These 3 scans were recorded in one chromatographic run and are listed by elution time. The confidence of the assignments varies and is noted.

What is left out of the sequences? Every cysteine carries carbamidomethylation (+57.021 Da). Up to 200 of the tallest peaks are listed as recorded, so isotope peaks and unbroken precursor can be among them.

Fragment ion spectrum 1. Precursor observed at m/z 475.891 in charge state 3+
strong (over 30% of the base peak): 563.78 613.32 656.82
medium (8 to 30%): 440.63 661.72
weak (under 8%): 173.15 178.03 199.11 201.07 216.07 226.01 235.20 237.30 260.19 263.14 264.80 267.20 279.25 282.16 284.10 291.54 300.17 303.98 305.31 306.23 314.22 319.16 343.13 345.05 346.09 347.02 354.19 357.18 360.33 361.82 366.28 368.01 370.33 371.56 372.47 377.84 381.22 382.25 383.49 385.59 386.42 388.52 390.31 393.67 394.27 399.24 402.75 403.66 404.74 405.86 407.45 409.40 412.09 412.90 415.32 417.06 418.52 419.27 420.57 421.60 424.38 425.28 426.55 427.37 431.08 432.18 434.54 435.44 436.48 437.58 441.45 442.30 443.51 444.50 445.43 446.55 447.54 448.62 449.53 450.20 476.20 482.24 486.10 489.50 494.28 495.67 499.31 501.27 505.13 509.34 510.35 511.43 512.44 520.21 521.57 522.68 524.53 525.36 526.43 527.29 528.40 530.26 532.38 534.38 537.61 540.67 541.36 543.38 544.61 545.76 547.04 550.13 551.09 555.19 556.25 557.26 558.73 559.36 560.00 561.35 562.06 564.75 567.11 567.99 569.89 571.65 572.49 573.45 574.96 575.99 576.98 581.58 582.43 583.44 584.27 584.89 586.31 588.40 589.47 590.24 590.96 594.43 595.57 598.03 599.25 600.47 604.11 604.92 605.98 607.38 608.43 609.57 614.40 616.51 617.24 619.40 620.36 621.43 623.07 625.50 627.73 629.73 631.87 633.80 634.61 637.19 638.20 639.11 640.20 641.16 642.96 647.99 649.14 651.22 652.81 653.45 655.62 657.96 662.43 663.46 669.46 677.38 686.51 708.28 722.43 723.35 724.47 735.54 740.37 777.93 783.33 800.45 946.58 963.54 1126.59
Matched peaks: y10++ = 613.32, y11++ = 656.82, y9++ = 563.78, y5+ = 557.26, b2+ = 201.07, y4+ = 486.10, a2+ = 173.15, b3-H2O+ = 282.16, y8+ = 963.54, y8++ = 482.24
Peptide candidates:
  ISVYYNEASS(+27.99)HK | tentative, 60%
  ISVYYNEAS(+27.99)SHK | doubtful, 25%
Source protein: Tubulin beta-3 chain (Tubb3, Q9ERD7)
Position in protein: 47-58
Taxon: Mus musculus

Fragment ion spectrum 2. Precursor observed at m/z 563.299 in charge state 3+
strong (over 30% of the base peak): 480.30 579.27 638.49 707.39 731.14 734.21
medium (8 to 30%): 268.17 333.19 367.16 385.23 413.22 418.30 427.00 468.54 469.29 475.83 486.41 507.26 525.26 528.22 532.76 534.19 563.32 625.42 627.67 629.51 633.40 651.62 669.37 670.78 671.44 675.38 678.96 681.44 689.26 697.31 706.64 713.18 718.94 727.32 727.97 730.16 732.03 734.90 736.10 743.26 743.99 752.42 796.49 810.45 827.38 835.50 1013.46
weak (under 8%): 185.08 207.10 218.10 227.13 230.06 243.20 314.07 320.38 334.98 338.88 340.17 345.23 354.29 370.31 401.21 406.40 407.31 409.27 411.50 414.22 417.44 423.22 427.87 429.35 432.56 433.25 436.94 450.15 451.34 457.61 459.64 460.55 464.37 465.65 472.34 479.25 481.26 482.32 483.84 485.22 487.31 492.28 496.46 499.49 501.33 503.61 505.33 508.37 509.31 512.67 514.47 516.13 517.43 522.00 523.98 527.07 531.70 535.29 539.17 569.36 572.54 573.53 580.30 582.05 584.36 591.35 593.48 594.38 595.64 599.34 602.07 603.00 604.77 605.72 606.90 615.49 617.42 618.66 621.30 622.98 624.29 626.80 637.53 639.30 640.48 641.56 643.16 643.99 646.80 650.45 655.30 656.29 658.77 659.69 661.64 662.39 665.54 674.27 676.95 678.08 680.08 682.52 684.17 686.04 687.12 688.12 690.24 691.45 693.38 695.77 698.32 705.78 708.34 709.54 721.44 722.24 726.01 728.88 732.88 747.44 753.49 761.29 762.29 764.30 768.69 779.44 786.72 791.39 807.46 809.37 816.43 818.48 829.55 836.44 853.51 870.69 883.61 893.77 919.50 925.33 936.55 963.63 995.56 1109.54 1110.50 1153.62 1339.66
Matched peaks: y11++ = 638.49, y4+ = 480.30, y5+ = 579.27, y6+ = 707.39, y11-H2O++ = 629.51, y7++ or b8-H2O++ = 418.30, y9++ = 525.26, b12-H2O++ = 669.37, y7+ = 835.50, y3+ = 333.19, b7+ or y13++ = 752.42, a4+ = 385.23, b4+ = 413.22, y4+ M+1 = 481.26, y6+ M+1 = 708.34, b2+ = 185.08, y2+ = 218.10, y5+ M+1 = 580.30, b10+ = 1109.54, b8+ = 853.51, y7+ M+1 = 836.44, y8+ = 936.55, b4+ M+1 = 414.22, b10+ M+1 = 1110.50
Peptide candidates:
  ALT(+27.99)VPELTQQVFDAK | tentative, 50%
  (+27.99)-ALTVPELTQQVFDAK | doubtful, 25%
  something else | doubtful, 25%

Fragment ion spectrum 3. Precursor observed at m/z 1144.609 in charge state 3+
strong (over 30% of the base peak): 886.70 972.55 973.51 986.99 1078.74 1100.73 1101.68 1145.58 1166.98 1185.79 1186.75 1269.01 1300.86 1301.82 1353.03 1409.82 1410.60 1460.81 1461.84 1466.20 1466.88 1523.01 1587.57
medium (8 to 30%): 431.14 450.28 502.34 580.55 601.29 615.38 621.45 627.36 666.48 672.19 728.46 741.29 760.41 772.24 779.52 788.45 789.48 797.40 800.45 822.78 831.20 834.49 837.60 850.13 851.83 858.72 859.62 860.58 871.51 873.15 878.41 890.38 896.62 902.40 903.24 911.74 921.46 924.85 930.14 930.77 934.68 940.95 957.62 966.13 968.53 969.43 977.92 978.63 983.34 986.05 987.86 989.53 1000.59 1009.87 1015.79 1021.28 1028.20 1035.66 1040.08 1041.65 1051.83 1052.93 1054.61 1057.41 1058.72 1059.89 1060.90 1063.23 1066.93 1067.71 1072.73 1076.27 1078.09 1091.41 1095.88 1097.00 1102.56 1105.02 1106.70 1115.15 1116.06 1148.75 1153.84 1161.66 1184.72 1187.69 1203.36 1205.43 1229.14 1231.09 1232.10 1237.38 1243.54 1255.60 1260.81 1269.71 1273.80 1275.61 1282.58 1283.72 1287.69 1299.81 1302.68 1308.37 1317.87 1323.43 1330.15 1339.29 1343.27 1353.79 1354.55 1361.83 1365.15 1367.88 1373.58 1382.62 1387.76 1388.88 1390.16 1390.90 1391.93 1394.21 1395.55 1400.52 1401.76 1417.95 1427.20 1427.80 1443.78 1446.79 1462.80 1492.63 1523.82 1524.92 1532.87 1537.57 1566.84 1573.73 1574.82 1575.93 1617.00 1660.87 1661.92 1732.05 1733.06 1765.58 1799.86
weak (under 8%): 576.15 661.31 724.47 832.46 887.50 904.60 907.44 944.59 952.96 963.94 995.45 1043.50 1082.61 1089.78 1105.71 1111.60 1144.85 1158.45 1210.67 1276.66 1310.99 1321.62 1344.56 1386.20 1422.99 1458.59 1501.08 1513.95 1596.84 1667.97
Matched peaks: b9+ = 972.55, y13+ = 1185.79, y13+ M+1 = 1186.75, y15+ = 1460.81, y15+ M+1 = 1461.84, b10+ = 1100.73, b30++ = 1466.20, b10+ M+1 = 1101.68, y14+ = 1300.86, y24++ = 1166.98, y8+ or b17++ = 886.70, b19++ = 986.99, b28++ = 1353.03, y30++ = 1492.63, y18+ = 1732.05, b8+ = 859.62, b20++ = 1066.93, y17++ = 831.20, b18++ = 930.14, y4+ = 502.34, y17+ = 1660.87, b7+ = 788.45, b26++ = 1273.80, y6+ = 728.46, y18+ M+1 = 1733.06, b5+ = 580.55, y5+ = 615.38, y9+ = 957.62, y22++ = 1089.78
Peptide candidates:
  IVVHMAHALKPGEFGLASICN(+0.98)GGGGASALLIEKL | tentative, 55%
  something else | tentative, 45%

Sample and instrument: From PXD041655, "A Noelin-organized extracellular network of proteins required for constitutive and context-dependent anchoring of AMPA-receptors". Species in the dataset: Mus musculus and Rattus norvegicus. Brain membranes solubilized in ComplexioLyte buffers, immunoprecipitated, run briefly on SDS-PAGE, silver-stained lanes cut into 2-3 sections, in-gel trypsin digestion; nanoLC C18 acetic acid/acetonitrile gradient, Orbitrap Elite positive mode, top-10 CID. Recorded for this sample: method: Orbitrap Elite, nanoLC-MS/MS, CID top-10, positive; genotype: wild type; treatment: affinity purification with anti-GluA1-4 antibody mix. The digest was prepared with trypsin. The method of fragmentation was CID. MS2 resolution: low (0.5 m/z tolerance).